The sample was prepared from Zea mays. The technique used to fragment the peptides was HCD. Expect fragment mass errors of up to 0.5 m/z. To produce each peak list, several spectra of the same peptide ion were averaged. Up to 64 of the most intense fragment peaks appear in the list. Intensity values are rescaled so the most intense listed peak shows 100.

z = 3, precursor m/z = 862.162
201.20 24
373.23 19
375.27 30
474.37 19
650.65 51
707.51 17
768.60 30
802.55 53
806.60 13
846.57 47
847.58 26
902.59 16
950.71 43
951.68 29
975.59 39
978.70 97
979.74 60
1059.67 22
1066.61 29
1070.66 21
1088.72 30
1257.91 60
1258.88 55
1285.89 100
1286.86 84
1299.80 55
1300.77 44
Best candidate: SALLLNRPLPPLPNLEVSDAVVEK (prob. 0.90)
PTMs: none; Elemental formula: C117H198N30O35; Calculated mass: 2583.4636 Da; Explained intensity: 67%; Backbone bonds with an ion: 8 of 23; Residues whose order the peaks leave open: S1-R7, P8-L9, P10-L12, P13-N14, V17-A20, V22-K24
Labelled peaks:
375.27: y3
474.37: y4
650.65: y12 2+
768.60: b7
846.57: y8
950.71: a9
975.59: y9
978.70: b9
979.74: b9 isotope
1070.66: y10-H2O
1088.72: y10
1285.89: b12
1286.86: b12 isotope
1299.80: y12
1300.77: y12 isotope